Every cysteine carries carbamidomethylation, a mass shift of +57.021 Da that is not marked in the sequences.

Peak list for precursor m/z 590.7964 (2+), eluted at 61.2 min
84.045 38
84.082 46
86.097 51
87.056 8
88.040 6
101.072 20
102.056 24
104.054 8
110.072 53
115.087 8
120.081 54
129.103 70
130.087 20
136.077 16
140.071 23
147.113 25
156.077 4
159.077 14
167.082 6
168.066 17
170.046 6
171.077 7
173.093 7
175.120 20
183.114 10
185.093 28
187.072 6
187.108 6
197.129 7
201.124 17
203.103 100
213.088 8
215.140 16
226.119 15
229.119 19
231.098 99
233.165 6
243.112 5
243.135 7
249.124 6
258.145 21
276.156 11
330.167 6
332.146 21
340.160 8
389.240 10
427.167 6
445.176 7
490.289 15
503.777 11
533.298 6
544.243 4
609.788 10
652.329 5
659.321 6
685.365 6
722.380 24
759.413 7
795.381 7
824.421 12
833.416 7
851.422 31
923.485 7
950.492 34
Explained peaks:
84.05 → imm. E-H2O
84.08 → imm. K-NH3
86.10 → imm. L/I
102.06 → imm. E
104.05 → imm. M
129.10 → y1-H2O
130.09 → y1-NH3
147.11 → y1
203.10 → a2
213.09 → b2-H2O
231.10 → b2
258.15 → y2-H2O
276.16 → y2
330.17 → b3
389.24 → y3
490.29 → y4
722.38 → y6
833.42 → y7-H2O
851.42 → y7
950.49 → y8
Assignment: TEVEMTTLEK (prob. 99%)
Modifications: none
Chemical formula: C49H85N11O20S
Theoretical neutral mass: 1179.5693 Da
Precursor error: +7.6 ppm
Cleavages seen: 7 of 9
Protein: Hypoxia up-regulated protein 1 (HYOU1, Q9Y4L1)
Residues: 850-859
Measured neutral mass: 1179.578 Da

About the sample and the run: Species of origin: Homo sapiens. Recorded for this sample: material: colon mucosa biopsy (sigmoid); clinical group: ulcerative colitis (non-inflamed tissue); method: nanoLC C18, Q Exactive Plus, positive DDA, label-free. Method used for fragmentation: HCD.